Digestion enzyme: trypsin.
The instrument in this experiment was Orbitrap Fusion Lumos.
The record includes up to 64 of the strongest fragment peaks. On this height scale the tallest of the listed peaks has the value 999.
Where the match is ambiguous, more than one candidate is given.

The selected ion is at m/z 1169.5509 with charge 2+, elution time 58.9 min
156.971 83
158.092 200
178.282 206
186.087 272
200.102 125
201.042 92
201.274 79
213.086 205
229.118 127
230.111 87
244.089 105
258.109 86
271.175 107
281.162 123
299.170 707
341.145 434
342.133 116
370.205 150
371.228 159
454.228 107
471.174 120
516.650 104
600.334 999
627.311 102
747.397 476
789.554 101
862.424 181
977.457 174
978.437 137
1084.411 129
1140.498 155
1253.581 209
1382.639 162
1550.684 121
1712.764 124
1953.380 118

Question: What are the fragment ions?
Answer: y5 = 600.334 | b3 = 299.170 | y6 = 747.397 | internal PDQ = 341.145 | b2 = 186.087 | y10 = 1253.581 | internal PD = 213.086 | a2 = 158.092 | y7 = 862.424 | y8 = 977.457 | y11 = 1382.639 | y3-NH3 = 371.228 | b4 = 370.205 | internal EV = 229.118 | internal AQ = 200.102 | b3-H2O = 281.162 | internal PDQI = 454.228 | a3 = 271.175 | internal DQ = 244.089 | b6 = 627.311 | internal QE-CO = 230.111 | internal QE = 258.109

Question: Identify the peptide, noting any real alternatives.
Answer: {"NALAQETEVELYN(deam)DFPDQIK": "probable"}

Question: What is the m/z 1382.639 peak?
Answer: The peak at m/z 1382.639 is y11: the last 11 residues (ELYNDFPDQIK), charge 1+.

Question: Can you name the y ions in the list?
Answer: y5, y6, y7, y8, y10 and y11.